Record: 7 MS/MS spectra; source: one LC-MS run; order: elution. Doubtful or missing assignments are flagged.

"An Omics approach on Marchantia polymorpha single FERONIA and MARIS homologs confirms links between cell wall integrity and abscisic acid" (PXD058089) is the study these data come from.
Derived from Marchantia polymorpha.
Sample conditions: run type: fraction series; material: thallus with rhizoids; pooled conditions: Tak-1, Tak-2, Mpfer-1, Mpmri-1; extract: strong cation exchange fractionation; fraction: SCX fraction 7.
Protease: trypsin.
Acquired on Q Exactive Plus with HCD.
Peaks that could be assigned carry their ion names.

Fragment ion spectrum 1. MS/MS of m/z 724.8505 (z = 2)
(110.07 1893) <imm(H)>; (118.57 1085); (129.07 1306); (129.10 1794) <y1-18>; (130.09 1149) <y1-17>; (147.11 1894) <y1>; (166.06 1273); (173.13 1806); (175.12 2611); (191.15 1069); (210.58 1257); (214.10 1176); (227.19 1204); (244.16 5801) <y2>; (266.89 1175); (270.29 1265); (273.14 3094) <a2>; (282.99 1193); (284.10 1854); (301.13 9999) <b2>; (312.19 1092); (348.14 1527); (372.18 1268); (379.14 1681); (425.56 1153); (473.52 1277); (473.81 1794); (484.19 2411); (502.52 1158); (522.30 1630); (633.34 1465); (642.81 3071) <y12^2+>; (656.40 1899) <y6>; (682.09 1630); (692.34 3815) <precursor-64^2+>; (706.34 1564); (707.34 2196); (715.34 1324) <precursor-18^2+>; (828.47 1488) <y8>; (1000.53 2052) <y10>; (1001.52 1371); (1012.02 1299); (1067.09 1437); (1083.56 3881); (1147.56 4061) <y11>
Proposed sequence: YHM[Oxidation]GDTAPITTPK at M+1 (confidence 0.99)
Elemental formula: C63H98N16O21S | Calculated monoisotopic mass: 1446.6813 Da | Matched intensity: 47% | Observed mass: 1447.686 Da (M+1 peak) | Order taken from the database: G4-D5, T6-A7, P8-T11

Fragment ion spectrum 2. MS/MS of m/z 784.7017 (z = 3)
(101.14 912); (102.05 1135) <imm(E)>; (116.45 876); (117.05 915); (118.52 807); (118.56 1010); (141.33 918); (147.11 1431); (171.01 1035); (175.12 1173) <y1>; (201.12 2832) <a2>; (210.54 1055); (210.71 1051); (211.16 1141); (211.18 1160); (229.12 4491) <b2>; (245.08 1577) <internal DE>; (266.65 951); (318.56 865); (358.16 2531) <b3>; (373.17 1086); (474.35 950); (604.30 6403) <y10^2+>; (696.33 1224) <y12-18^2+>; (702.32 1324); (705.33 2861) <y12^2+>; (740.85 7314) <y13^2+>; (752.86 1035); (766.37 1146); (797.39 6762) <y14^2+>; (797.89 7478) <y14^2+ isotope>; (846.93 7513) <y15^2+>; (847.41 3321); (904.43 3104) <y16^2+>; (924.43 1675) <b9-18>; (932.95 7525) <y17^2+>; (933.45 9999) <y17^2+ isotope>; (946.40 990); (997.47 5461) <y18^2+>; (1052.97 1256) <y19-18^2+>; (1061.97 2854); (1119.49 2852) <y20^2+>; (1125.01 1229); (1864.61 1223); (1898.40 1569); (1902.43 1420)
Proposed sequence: LDEEGDVLASDHADRPQAQER at M+1 (confidence 0.99)
Elemental formula: C95H151N31O39 | Calculated monoisotopic mass: 2350.0785 Da | Matched intensity: 73% | Observed mass: 2351.083 Da (M+1 peak) | Order taken from the database: S10-D11, H12-E20

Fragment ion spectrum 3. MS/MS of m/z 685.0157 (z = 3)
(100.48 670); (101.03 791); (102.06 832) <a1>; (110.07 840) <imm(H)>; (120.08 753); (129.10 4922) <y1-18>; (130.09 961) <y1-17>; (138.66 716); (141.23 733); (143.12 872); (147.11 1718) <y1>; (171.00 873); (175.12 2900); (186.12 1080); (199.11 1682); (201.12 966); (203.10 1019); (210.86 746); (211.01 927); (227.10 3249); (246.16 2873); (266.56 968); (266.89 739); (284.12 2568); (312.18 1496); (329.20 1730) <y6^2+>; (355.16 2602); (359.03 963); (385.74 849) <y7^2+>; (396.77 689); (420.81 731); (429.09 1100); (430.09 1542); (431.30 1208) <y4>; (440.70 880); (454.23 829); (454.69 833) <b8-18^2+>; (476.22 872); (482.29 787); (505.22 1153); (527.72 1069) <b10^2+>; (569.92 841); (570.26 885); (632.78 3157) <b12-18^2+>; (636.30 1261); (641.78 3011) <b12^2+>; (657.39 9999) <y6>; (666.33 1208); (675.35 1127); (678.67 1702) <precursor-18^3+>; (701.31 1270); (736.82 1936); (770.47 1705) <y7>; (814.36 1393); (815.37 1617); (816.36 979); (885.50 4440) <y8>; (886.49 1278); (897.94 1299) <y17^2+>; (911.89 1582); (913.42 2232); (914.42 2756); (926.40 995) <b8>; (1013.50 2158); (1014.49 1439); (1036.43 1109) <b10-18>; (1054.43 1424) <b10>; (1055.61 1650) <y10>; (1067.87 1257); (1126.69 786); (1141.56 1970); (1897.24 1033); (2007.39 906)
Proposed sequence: EKEEHSDAAGLDLPEVGKK at M+1 (confidence 0.99)
Elemental formula: C87H142N24O33 | Calculated monoisotopic mass: 2051.0171 Da | Matched intensity: 40% | Observed mass: 2052.025 Da (M+1 peak) | Order taken from the database: E1-K2, E3-A8, P14-E15, V16-K18

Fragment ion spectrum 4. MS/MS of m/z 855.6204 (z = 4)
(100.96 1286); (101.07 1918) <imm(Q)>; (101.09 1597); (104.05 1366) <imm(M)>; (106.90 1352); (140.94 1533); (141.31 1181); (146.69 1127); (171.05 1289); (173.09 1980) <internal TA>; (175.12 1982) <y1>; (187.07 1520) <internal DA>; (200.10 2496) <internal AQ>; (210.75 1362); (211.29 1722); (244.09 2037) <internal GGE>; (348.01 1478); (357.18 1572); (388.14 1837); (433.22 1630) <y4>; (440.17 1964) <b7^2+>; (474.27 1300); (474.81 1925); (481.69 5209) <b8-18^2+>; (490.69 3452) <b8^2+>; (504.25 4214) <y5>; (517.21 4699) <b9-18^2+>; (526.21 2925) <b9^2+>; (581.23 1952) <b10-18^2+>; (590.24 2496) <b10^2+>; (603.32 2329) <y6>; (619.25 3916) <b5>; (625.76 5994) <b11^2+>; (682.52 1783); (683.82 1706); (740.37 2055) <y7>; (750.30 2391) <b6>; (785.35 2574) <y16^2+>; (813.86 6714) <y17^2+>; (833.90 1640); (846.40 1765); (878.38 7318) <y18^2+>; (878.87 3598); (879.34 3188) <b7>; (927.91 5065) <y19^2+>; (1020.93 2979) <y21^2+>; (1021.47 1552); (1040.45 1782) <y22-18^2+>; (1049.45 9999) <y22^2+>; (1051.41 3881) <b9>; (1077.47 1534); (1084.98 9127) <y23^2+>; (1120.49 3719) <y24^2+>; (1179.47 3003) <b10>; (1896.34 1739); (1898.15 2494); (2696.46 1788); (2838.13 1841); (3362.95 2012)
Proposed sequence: M[Oxidation]RDAEMETAQAAGGEVEGGEQNGGSAEHVANGSR at M+1 (confidence 0.98)
Elemental formula: C132H212N46O57S2 | Calculated monoisotopic mass: 3417.4546 Da | Matched intensity: 73% | Observed mass: 3418.452 Da (M+1 peak) | Order taken from the database: M1-E5, G14-E15, G19-E27, N31-S33

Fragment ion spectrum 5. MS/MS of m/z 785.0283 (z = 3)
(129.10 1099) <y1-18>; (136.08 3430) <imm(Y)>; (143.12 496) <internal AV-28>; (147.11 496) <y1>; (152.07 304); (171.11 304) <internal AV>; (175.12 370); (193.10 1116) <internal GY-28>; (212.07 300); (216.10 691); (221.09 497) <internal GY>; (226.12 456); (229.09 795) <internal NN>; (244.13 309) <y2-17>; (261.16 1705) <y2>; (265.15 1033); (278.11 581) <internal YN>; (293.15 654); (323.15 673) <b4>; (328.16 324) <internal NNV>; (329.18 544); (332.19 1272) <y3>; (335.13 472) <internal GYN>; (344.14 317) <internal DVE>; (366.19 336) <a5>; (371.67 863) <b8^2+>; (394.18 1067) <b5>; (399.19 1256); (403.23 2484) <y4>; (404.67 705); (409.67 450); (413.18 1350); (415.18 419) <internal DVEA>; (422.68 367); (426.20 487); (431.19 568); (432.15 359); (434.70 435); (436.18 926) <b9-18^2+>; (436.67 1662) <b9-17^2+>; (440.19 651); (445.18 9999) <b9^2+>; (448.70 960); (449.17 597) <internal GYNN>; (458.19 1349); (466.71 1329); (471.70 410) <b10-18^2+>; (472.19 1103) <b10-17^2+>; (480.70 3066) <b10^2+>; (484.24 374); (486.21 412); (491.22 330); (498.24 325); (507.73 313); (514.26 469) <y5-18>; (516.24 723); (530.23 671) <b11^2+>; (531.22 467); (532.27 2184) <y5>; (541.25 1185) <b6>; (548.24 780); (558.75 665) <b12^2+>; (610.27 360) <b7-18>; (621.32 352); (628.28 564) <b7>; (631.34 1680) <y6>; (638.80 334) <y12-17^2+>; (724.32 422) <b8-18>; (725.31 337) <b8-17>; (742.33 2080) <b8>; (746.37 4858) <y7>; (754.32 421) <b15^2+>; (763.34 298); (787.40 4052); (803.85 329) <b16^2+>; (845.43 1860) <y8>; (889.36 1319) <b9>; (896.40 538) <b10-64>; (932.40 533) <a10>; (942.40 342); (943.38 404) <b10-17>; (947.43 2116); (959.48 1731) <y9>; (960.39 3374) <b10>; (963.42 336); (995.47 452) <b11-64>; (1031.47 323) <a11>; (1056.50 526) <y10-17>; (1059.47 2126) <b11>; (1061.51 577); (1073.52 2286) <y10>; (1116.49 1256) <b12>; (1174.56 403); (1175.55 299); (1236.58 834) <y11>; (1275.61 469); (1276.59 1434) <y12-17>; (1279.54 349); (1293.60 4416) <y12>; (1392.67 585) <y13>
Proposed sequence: AGGHAFSNM[Oxidation]AVGYNNVDVEAANK at M+1 (confidence 0.99)
Elemental formula: C99H150N30O35S | Calculated monoisotopic mass: 2351.0601 Da | Matched intensity: 73% | Observed mass: 2352.063 Da (M+1 peak) | Order taken from the database: A1-H4

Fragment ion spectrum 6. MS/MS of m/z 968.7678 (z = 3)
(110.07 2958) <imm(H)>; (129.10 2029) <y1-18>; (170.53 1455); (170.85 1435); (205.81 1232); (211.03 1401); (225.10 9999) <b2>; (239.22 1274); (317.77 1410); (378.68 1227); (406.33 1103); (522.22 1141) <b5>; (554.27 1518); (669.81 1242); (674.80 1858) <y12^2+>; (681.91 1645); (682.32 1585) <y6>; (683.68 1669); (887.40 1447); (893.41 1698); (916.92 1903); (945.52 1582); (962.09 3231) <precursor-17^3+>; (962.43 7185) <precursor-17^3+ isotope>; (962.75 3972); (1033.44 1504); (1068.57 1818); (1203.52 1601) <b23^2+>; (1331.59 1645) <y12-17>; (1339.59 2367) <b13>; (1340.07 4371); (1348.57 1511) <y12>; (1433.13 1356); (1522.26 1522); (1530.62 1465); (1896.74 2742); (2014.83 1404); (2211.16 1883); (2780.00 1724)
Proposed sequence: HSPAETTNMTPTAVDGNTHQEEGFMAK at M+3 (confidence 0.60)
Observed mass: 2903.282 Da (M+3 peak)

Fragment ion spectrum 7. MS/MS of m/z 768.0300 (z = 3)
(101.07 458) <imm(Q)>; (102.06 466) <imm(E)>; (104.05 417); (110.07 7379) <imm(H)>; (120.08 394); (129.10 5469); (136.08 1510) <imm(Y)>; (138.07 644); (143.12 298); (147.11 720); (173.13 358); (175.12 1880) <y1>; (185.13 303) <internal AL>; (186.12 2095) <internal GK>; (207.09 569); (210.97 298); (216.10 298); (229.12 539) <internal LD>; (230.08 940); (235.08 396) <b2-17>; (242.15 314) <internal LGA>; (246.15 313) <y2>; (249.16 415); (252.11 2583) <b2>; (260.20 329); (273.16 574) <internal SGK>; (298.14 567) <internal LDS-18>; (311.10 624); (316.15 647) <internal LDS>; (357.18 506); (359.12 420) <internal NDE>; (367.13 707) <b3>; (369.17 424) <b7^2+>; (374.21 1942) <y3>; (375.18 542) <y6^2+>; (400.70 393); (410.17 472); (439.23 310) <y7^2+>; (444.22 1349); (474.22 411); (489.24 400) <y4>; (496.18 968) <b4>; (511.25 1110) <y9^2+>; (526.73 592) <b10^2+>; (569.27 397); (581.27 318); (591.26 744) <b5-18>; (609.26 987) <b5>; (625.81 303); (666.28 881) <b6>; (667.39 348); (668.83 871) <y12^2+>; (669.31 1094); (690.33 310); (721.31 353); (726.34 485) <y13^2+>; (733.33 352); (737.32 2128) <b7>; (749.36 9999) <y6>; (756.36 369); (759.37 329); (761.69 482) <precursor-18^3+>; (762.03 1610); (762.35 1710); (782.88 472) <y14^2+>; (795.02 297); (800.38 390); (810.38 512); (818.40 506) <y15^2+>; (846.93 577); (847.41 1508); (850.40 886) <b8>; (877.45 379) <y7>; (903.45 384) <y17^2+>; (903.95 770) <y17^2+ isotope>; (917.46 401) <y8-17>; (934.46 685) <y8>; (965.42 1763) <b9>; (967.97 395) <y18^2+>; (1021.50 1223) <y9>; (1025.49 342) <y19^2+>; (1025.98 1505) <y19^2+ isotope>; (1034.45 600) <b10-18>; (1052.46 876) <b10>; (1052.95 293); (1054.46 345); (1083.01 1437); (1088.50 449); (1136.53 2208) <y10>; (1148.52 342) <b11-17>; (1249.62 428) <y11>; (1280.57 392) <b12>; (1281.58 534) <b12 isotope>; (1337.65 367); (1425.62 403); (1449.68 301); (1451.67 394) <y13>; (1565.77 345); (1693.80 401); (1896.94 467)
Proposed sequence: HNDELGALDSIDSGKPYDQAR at M+1 (confidence 0.99)
Elemental formula: C96H149N29O37 | Calculated monoisotopic mass: 2300.0669 Da | Matched intensity: 66% | Observed mass: 2301.068 Da (M+1 peak) | Order taken from the database: H1-N2, P16-Y17